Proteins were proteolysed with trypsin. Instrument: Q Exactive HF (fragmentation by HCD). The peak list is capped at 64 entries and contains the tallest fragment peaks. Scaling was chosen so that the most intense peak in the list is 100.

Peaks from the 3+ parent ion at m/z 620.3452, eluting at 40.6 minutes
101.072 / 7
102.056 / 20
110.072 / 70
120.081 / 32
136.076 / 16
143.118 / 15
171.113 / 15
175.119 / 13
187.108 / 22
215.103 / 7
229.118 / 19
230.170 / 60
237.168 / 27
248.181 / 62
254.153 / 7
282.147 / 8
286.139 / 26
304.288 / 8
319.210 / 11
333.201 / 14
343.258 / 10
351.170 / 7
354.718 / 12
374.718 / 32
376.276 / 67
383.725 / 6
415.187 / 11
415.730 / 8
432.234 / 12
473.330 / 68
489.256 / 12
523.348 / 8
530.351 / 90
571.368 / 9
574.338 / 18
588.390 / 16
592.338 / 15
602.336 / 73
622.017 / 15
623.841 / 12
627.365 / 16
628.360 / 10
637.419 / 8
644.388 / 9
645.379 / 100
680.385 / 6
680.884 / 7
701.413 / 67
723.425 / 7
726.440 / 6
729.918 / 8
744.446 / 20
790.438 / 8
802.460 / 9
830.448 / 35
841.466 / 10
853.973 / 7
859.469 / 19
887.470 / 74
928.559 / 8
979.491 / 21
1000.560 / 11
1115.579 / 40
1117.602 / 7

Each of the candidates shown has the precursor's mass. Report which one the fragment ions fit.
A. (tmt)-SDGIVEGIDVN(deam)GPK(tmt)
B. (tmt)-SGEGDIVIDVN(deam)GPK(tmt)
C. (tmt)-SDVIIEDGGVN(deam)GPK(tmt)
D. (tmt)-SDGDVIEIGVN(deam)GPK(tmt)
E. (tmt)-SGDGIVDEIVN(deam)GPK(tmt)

Answer: A ((tmt)-SDGIVEGIDVN(deam)GPK(tmt)). b and y ion matches: 15 for A, 10 for B, 9 for C, 9 for D and 8 for E.

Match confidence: 99%
Assigned peaks: y1 at 376.276, y2 at 473.330, y2²⁺ at 237.168, y3 at 530.351, y4 at 645.379, y5 at 744.446, y6 at 859.469, b2 at 432.234, b3 at 489.256, b4 at 602.336, b5 at 701.413, b6 at 830.448, b7 at 887.470, b8 at 1000.560, b9 at 1115.579, y4-H2O at 627.365, y4-NH3 at 628.360, y6-H2O at 841.466, a4 at 574.338, internal-GI-CO at 143.118, internal-GI at 171.113, internal-DV-CO at 187.108, internal-DV at 215.103, internal-VE at 229.118, internal-DGI at 286.139, imm(E) at 102.056, whole tag at 230.170